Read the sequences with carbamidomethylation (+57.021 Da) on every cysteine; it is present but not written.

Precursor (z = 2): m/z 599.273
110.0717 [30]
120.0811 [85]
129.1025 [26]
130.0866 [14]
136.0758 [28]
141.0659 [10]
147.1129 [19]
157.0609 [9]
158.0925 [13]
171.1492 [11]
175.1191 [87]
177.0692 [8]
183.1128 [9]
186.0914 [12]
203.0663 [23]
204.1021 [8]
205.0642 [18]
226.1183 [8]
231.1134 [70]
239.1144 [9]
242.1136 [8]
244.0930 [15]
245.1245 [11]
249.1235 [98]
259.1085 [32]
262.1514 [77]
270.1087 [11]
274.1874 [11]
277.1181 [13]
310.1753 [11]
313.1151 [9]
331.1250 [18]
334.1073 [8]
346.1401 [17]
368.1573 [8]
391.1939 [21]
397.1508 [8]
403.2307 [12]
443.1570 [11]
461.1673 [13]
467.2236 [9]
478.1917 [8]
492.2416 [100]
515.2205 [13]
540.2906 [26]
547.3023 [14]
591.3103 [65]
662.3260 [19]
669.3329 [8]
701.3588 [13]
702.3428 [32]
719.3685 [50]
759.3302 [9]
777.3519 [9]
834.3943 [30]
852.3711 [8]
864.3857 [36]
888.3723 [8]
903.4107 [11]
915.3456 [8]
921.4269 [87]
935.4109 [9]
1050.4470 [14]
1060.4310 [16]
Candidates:
* EFSDQVTESR | 99%
PTMs: none; Matched intensity: 61%; Backbone bonds with an ion: 8 of 9; Order not shown by the fragments: E1-F2
Explained peaks:
110.0717 [30] none
120.0811 [85] F immonium
129.1025 [26] none
130.0866 [14] none
136.0758 [28] none
141.0659 [10] none
147.1129 [19] none
157.0609 [9] none
158.0925 [13] y1-NH3
171.1492 [11] none
175.1191 [87] y1
177.0692 [8] none
183.1128 [9] none
186.0914 [12] none
203.0663 [23] internal SD
204.1021 [8] none
205.0642 [18] none
226.1183 [8] none
231.1134 [70] none
239.1144 [9] none
242.1136 [8] none
244.0930 [15] internal DQ
245.1245 [11] y2-NH3
249.1235 [98] a2
259.1085 [32] b2-H2O
262.1514 [77] y2
270.1087 [11] none
274.1874 [11] none
277.1181 [13] b2
310.1753 [11] none
313.1151 [9] internal SDQ-H2O
331.1250 [18] internal SDQ
334.1073 [8] none
346.1401 [17] b3-H2O
368.1573 [8] none
391.1939 [21] y3
397.1508 [8] none
403.2307 [12] none
443.1570 [11] none
461.1673 [13] b4-H2O
467.2236 [9] none
478.1917 [8] internal FSDQ
492.2416 [100] y4
515.2205 [13] none
540.2906 [26] none
547.3023 [14] none
591.3103 [65] y5
662.3260 [19] none
669.3329 [8] none
701.3588 [13] y6-H2O
702.3428 [32] y6-NH3
719.3685 [50] y6
759.3302 [9] none
777.3519 [9] none
834.3943 [30] y7
852.3711 [8] none
864.3857 [36] none
888.3723 [8] none
903.4107 [11] y8-H2O
915.3456 [8] none
921.4269 [87] y8
935.4109 [9] none
1050.4470 [14] none
1060.4310 [16] none

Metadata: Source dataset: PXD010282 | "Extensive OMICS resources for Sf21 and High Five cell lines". Species in the dataset: Spodoptera frugiperda and Trichoplusia ni. The sample: strain: Sf21; material: cells; extract: tryptic peptides, high pH reversed-phase prefractionated; method: MaxQuant Andromeda peak list, HCD FTMS. The enzyme used for digestion was trypsin. The software merged each recognised isotope cluster into one peak at charge 1.